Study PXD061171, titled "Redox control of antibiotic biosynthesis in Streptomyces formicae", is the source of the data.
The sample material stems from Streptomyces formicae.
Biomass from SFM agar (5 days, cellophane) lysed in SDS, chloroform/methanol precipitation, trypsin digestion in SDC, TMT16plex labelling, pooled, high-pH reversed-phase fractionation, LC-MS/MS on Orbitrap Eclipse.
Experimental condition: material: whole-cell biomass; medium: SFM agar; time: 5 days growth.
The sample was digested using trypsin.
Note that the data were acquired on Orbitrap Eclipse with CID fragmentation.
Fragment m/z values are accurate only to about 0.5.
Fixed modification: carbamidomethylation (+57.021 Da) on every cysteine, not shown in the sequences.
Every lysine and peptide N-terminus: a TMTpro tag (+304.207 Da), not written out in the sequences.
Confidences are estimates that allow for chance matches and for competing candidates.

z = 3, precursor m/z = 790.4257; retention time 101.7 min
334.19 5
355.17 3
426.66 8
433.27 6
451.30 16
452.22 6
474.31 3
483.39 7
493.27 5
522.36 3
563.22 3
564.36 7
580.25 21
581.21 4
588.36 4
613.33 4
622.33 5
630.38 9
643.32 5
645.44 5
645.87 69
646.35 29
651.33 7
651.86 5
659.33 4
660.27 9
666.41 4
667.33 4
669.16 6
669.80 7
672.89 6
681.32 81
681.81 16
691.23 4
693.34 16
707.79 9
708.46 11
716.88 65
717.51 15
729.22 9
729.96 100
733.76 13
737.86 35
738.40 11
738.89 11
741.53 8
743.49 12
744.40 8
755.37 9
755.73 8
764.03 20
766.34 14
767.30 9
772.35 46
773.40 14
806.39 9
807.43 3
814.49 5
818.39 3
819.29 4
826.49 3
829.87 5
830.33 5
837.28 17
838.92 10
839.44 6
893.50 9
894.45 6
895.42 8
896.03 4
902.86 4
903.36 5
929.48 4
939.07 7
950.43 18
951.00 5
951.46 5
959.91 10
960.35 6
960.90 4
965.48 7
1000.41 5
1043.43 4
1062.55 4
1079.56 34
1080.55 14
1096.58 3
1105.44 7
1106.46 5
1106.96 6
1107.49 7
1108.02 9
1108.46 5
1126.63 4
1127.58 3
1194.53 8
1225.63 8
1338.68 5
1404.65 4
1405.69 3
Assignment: RDFELPLDWSLISGFNR
ID confidence: 0.99
Molecular formula: C103[13C]7H166N26[15N]2O30
Theoretical neutral mass: 2368.2500 Da
Precursor mass error: +2.2 ppm
Explained intensity: 30%
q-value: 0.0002
Precursor neutral mass: 2368.255 Da
Peak identities:
493.27,y4
580.25,y5
693.34,y6
806.39,y7
893.50,y8
1079.56,y9
1194.53,y10
1404.65,y12
965.48,b5
1062.55,b6
645.87,b8++
838.92,b11++
939.07,b13++
729.96,b9-H2O++
433.27,a1
581.21,y5 M+1
807.43,y7 M+1
894.45,y8 M+1
1080.55,y9 M+1
1405.69,y12 M+1